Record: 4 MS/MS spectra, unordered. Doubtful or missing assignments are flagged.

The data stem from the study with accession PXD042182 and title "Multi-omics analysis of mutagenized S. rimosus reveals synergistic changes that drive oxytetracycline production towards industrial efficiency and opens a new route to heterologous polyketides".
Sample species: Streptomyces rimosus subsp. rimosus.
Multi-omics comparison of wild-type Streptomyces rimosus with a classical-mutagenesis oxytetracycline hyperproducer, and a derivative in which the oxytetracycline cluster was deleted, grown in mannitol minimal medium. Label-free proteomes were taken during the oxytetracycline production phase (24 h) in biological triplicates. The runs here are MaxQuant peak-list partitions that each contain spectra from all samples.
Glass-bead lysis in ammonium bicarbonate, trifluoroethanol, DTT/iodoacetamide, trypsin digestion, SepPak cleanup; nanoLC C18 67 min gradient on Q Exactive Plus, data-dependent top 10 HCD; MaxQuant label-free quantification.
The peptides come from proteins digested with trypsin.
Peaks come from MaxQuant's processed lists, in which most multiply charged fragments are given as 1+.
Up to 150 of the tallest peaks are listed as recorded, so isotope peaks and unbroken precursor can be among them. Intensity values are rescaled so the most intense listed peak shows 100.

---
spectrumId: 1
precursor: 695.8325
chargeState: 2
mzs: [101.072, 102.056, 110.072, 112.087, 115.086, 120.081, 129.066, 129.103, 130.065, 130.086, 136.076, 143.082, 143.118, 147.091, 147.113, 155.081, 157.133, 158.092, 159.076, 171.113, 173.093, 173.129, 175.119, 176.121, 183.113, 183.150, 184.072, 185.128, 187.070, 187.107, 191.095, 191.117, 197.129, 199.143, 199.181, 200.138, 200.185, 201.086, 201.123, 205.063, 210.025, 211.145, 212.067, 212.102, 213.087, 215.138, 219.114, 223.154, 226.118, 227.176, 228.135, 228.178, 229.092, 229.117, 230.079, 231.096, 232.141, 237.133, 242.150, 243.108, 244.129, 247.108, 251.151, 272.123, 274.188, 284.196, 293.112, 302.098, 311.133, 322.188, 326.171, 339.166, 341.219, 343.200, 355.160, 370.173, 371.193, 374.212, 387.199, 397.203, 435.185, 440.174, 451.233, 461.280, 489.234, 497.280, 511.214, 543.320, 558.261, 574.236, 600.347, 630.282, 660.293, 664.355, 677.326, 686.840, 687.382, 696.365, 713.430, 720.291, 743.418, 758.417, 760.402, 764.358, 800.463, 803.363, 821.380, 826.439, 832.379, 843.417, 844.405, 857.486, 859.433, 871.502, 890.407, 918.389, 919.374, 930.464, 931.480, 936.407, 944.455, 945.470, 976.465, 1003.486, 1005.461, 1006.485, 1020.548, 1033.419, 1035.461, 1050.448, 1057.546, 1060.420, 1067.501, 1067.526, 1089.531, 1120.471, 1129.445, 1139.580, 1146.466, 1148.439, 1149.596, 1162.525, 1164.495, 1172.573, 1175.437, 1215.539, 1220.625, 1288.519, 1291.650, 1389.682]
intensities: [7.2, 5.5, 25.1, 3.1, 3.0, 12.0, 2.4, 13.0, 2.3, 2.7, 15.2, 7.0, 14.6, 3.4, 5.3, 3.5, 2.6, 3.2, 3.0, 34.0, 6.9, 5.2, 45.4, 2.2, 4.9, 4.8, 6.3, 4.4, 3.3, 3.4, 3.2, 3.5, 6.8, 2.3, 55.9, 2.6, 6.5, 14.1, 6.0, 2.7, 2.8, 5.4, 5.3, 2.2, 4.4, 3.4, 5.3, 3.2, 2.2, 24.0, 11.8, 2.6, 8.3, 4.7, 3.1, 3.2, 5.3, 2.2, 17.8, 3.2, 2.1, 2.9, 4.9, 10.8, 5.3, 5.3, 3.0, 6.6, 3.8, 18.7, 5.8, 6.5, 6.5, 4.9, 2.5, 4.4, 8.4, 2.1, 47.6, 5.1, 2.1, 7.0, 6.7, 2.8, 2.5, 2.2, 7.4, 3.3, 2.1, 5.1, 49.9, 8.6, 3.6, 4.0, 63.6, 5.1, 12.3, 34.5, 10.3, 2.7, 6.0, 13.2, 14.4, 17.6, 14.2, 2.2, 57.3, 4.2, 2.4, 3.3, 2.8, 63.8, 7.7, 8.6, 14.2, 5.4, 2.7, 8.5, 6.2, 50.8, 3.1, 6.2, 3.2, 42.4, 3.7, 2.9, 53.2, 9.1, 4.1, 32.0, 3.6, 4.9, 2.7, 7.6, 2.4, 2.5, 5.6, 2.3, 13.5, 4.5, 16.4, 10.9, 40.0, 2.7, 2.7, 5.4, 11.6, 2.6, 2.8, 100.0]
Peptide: LLNNN(deam)GSPEEFR 99%
Bond coverage: 9 of 11
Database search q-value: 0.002
Protein match: Chemotaxis protein (SRIMR7_24215, A0ABY3Z641)
Protein positions: 179-190
Matched peaks:
- 102.056: imm(E)
- 112.087: imm(R-NH3)
- 120.081: imm(F)
- 158.092: y1-NH3
- 175.119: y1
- 176.121: y1 13C
- 199.181: a2
- 200.185: a2 13C
- 227.176: b2
- 228.178: b2 13C
- 322.188: y2
- 341.219: b3
- 451.233: y3
- 574.236: y10-NH3^2
- 630.282: y11-H2O^2
- 660.293: y5-NH3
- 677.326: y5
- 764.358: y6
- 803.363: y7-H2O
- 821.380: y7
- 918.389: y8-H2O
- 919.374: y8-NH3
- 936.407: y8
- 1033.419: y9-NH3
- 1050.448: y9
- 1164.495: y10

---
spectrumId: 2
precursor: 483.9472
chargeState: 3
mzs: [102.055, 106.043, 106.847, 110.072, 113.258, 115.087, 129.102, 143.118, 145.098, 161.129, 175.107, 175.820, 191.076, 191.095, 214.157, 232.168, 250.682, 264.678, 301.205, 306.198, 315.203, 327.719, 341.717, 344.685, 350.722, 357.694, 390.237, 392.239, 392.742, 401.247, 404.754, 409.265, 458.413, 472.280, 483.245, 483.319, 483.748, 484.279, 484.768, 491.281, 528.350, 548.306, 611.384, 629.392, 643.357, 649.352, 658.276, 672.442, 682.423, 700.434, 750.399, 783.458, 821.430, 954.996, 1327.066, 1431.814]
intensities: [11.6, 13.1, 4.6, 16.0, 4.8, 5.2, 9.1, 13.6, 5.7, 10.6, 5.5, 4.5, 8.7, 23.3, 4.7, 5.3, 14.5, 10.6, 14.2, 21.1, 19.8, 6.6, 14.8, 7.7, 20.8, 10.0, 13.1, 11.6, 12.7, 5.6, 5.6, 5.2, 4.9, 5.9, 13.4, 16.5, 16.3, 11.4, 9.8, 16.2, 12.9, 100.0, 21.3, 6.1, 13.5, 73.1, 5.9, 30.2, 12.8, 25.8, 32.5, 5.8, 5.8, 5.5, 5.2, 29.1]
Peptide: no reliable match

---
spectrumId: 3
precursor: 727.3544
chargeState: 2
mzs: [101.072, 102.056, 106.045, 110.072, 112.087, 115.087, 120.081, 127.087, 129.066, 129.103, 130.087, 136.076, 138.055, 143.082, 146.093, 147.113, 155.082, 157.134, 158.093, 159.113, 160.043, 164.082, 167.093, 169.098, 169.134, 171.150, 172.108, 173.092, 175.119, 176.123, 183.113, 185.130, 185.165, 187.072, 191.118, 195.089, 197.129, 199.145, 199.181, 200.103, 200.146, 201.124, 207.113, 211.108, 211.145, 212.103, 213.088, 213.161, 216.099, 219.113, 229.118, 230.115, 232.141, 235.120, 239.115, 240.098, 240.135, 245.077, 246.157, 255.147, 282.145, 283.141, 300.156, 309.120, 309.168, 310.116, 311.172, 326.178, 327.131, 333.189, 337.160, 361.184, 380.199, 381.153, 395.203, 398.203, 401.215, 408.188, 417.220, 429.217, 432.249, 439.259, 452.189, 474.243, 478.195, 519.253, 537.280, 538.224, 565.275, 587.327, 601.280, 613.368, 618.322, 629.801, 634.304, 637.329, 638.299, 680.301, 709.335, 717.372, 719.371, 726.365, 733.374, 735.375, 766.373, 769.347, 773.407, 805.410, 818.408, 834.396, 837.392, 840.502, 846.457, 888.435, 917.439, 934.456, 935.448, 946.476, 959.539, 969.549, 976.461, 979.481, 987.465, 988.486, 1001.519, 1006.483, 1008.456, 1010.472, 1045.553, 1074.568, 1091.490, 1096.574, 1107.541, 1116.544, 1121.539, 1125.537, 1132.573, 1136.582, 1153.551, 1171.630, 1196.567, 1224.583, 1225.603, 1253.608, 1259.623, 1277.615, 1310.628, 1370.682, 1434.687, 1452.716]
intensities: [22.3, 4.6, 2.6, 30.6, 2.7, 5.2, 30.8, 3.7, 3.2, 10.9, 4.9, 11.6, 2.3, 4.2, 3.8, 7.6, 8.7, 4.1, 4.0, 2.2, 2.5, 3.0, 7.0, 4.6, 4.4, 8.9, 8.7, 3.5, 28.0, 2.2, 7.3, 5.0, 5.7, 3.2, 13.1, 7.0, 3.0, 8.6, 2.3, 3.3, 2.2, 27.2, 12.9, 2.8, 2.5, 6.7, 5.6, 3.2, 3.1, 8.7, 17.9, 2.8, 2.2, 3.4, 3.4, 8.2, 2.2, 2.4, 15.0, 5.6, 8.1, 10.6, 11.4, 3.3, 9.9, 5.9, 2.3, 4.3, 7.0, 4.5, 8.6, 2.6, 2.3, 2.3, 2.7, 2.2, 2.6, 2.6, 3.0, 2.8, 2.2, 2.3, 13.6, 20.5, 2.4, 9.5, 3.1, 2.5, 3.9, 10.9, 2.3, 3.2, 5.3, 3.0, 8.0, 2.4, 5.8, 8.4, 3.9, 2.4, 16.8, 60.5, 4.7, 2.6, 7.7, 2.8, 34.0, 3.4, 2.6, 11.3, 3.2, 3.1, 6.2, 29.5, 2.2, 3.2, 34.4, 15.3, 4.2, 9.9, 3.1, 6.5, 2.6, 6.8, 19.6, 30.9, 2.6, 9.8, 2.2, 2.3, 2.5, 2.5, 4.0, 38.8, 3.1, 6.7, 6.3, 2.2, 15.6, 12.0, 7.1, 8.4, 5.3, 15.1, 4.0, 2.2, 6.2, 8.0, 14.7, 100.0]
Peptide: AAGHDLDWLGGGGAR via the M+1 peak 99%
Bond coverage: 11 of 14
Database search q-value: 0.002
Protein match: Daunorubicin/doxorubicin resistance ATP-binding protein DrrA (drrA6, A0ABY3YZZ7)
Protein positions: 271-285
Matched peaks:
- 110.072: imm(H)
- 112.087: imm(R-NH3)
- 115.087: a2
- 143.082: b2
- 158.093: y1-NH3
- 172.108: a3
- 175.119: y1
- 176.123: y1 13C
- 200.103: b3
- 246.157: y2
- 309.168: a4
- 310.116: internal GHD
- 337.160: b4
- 381.153: internal AGHD
- 417.220: y5
- 452.189: b5
- 474.243: y6
- 537.280: a6
- 565.275: b6
- 587.327: y7
- 680.301: b7
- 773.407: y8
- 888.435: y9
- 1001.519: y10
- 1116.544: y11
- 1253.608: y12
- 1310.628: y13

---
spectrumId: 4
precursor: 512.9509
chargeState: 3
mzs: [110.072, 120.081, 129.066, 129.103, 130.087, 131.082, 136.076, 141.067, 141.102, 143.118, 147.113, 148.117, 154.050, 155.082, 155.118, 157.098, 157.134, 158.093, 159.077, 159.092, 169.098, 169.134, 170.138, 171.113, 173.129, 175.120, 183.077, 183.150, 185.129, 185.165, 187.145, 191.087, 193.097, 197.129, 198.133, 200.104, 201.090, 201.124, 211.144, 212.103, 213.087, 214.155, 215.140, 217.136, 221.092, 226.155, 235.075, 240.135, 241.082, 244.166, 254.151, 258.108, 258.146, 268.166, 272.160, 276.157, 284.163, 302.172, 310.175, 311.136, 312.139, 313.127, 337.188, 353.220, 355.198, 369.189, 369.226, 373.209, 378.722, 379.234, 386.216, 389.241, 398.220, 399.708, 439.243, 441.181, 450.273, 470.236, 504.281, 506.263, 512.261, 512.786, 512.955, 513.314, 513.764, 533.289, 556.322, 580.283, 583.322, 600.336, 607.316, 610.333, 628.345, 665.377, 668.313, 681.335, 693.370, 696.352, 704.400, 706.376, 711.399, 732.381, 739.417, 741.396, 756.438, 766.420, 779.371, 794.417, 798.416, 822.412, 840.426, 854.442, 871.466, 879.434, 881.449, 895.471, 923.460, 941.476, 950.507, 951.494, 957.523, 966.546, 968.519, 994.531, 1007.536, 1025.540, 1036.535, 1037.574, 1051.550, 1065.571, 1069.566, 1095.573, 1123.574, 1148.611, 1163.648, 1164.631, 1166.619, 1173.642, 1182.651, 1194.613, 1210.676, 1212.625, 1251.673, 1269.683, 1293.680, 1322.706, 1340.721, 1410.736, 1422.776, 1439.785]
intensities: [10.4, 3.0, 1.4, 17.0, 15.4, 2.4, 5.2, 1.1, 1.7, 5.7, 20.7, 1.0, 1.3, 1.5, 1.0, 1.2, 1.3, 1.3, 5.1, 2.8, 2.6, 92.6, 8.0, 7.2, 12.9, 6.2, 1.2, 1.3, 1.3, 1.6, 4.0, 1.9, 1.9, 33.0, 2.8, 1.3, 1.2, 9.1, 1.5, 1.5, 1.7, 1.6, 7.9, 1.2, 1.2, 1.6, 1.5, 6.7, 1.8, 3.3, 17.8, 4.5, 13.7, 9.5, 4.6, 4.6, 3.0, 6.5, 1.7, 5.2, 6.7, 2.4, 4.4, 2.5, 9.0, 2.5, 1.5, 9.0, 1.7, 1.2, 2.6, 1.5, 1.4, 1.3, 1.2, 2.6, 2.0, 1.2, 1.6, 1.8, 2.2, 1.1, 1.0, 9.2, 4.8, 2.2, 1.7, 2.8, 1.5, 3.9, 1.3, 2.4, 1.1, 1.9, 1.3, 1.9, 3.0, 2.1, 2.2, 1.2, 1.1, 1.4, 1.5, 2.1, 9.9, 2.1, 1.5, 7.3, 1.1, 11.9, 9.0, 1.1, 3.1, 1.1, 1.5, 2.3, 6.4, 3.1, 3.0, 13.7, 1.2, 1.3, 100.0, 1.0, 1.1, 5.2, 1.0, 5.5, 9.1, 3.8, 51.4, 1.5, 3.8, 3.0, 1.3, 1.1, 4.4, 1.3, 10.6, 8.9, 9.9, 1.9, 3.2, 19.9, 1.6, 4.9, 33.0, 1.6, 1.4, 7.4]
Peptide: PVASITPDRPNLEK 99%
Bond coverage: 12 of 13
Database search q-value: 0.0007
Protein match: Cell division protein SepF (sepF2, A0ABY3Z9D7)
Protein positions: 87-100
Matched peaks:
- 129.103: y1-H2O
- 130.087: y1-NH3
- 131.082: internal AS-CO
- 141.067: internal AS-H2O
- 143.118: internal VA-CO
- 147.113: y1
- 148.117: y1 13C
- 159.077: internal AS
- 169.134: a2
- 170.138: a2 13C
- 171.113: internal VA
- 173.129: internal SI-CO
- 187.145: internal IT-CO
- 197.129: b2
- 198.133: b2 13C
- 201.124: internal SI
- 212.103: internal PN
- 213.087: internal PD
- 215.140: internal IT
- 254.151: internal ASI-H2O
- 258.146: y2-H2O
- 268.166: b3
- 272.160: internal ASI
- 276.157: y2
- 284.163: internal SIT-H2O
- 302.172: internal SIT
- 337.188: b4-H2O
- 355.198: b4
- 369.189: internal PDR
- 373.209: internal ASIT
- 378.722: y6^2
- 389.241: y3
- 450.273: b5-H2O
- 470.236: internal TPDR
- 512.955: prec^3
- 580.283: internal PDRPN
- 600.336: y5
- 693.370: internal PDRPNL
- 711.399: y13-H2O^2
- 739.417: y6-NH3
- 756.438: y6
- 854.442: y7-NH3
- 871.466: y7
- 950.507: y8-H2O
- 951.494: y8-NH3
- 968.519: y8
- 1051.550: y9-H2O
- 1069.566: y9
- 1148.611: b11
- 1164.631: y10-H2O
- 1182.651: y10
- 1251.673: y11-H2O
- 1269.683: y11
- 1322.706: y12-H2O
- 1340.721: y12
- 1439.785: y13